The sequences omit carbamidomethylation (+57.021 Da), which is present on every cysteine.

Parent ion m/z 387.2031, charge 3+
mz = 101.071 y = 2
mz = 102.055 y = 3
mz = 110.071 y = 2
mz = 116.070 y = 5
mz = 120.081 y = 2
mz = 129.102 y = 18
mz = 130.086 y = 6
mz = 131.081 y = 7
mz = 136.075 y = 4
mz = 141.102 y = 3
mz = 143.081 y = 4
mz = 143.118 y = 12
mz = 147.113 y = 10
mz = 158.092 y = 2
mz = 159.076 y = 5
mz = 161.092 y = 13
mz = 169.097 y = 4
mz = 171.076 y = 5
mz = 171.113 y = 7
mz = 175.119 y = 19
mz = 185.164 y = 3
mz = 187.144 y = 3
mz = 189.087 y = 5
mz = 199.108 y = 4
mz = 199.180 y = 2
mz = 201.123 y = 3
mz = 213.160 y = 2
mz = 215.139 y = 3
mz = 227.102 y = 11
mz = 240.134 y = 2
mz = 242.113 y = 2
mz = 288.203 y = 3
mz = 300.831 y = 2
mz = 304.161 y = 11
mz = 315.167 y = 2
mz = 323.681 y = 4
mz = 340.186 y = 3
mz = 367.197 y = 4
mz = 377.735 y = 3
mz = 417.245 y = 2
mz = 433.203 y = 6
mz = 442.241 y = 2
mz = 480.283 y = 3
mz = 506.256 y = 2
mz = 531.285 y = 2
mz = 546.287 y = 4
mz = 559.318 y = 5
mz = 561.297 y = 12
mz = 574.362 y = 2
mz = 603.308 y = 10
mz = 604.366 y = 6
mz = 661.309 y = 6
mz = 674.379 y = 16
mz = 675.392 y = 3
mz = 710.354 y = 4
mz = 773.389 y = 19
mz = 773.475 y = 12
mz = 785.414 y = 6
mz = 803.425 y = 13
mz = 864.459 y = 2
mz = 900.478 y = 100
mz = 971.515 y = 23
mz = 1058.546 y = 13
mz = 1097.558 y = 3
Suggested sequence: TSAPELKEER
Chance of being right: 99%
Not ruled out: none
Precursor error: -0.5 ppm
Bonds covered: 9 of 9
Neutral mass: 1158.587 Da
Fragment assignments: 102.055 is imm. E, 131.081 is internal-SA-CO, 141.102 is internal-AP-CO, 158.092 is y1-NH3, 159.076 is internal-SA, 161.092 is a2, 169.097 is internal-AP, 171.076 is b2-H2O, 175.119 is y1, 189.087 is b2, 199.108 is internal-PE-CO, 227.102 is internal-PE, 242.113 is b3-H2O, 300.831 is y7+++, 304.161 is y2, 340.186 is internal-PEL, 433.203 is y3, 561.297 is y4, 674.379 is y5, 785.414 is y6-H2O, 803.425 is y6, 900.478 is y7, 971.515 is y8, 1058.546 is y9

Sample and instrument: The sample originates from Nicotiana benthamiana. The sample: material: leaf nuclear fractions and isolated Cajal bodies; extract: fluorescence-activated sorted nuclei and particles, crosslink reversed; method: label-free, Orbitrap Exploris 480, top20 HCD; pooled peak list. Protease used: trypsin. Multiply charged fragments may be listed at their singly charged m/z, since the data were charge-deconvoluted.